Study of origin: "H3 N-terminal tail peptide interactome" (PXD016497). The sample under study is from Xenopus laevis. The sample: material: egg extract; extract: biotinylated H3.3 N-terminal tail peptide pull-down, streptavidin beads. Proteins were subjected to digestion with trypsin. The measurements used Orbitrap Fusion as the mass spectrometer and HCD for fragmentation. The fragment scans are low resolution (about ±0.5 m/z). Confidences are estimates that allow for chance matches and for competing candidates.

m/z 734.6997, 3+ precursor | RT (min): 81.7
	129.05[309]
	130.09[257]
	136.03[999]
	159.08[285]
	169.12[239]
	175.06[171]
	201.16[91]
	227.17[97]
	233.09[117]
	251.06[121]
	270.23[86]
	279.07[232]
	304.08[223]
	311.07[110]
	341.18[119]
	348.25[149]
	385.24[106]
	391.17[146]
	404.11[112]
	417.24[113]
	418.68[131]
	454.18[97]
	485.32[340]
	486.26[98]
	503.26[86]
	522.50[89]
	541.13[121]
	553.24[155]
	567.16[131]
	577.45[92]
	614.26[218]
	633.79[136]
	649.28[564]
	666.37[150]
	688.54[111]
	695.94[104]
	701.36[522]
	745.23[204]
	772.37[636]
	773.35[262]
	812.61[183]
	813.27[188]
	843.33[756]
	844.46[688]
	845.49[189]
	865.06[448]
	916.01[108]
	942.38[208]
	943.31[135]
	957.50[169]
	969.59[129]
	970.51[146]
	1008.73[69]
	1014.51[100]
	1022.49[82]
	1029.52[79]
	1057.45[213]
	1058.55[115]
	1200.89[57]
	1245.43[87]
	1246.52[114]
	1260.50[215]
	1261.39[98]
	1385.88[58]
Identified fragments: {"175.06": "y1 +R", "485.32": "y3 +FY", "614.26": "y4 +E", "701.36": "y5 +S", "772.37": "y6 +A", "843.33": "y7 +A", "942.38": "y8 +V", "1057.45": "y9 +D", "1245.43": "y11 +GM", "567.16": "y15+++", "129.05": "b2 +AG", "745.23": "b7", "957.50": "b9 +VI", "1260.50": "b12 +GMD", "1014.51": "b10 or b19++", "136.03": "imm(Y)", "486.26": "y3 M+1", "773.35": "y6 M+1", "943.31": "y8 M+1", "1058.55": "y9 M+1", "1261.39": "b12 M+1"}
Proposed peptides:
- AGYPDKIVIGMDVAASEFYR (high)
Chemical formula: C100H152N24O30S | Calculated monoisotopic mass: 2201.0827 Da | Precursor error: -2.5 ppm | Order taken from the database: A1-G2, Y3-D5, K6-I7, V8-I9, G10-M11, F18-Y19